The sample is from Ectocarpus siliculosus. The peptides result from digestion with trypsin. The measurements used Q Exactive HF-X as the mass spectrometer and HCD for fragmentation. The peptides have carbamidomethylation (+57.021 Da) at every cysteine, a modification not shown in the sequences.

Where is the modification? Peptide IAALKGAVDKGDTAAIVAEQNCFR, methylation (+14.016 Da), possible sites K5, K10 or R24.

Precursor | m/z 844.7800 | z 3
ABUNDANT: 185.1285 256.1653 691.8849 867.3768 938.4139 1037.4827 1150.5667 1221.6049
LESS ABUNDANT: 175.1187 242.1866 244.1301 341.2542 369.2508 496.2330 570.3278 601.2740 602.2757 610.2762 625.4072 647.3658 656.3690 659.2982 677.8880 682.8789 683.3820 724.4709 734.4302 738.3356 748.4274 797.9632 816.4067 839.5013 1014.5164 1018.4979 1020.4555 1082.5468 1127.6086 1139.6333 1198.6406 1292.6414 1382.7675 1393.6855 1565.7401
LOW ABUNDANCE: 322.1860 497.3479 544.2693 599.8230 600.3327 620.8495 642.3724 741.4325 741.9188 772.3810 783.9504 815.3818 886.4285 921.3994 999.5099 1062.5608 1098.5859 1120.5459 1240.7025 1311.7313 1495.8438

Placement on R24 fits y(6) at 867.3768, y(7) at 938.4139 and y(8) at 1037.4827; placement on K10 does not. The fragment evidence, y(6) at 867.3768, y(7) at 938.4139 and y(8) at 1037.4827, agrees with R24 but not with K5. Modification site R24, peptide IAALKGAVDKGDTAAIVAEQNCFR[Methyl].

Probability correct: 99%
Peak annotations: y(3) 496.2330 | y(4) 610.2762 | y(5) 738.3356 | y(6) 867.3768 | y(7) 938.4139 | y(8) 1037.4827 | y(9) 1150.5667 | y(10) 1221.6049 | y(11) 1292.6414 | y(12) 1393.6855 | y(14) 1565.7401 | y(19)(2+) 1018.4979 | y(20)(2+) 1082.5468 | b(2) 185.1285 | b(3) 256.1653 | b(4) 369.2508 | b(5) 497.3479 | b(7) 625.4072 | b(8) 724.4709 | b(9) 839.5013 | b(12) 1139.6333 | b(12)(2+) 570.3278 | b(13)(2+) 620.8495 | b(14) 1311.7313 | b(14)(2+) 656.3690 | b(15) 1382.7675 | b(15)(2+) 691.8849 | b(16) 1495.8438 | b(16)(2+) 748.4274 | b(17)(2+) 797.9632 | y(8)-NH3 1020.4555 | b(14)-H2O(2+) 647.3658 | b(15)-H2O(2+) 682.8789 | a(4) 341.2542 | internal LK 242.1866 | internal DK 244.1301 | b(15)-H2O(2+) isotope 683.3820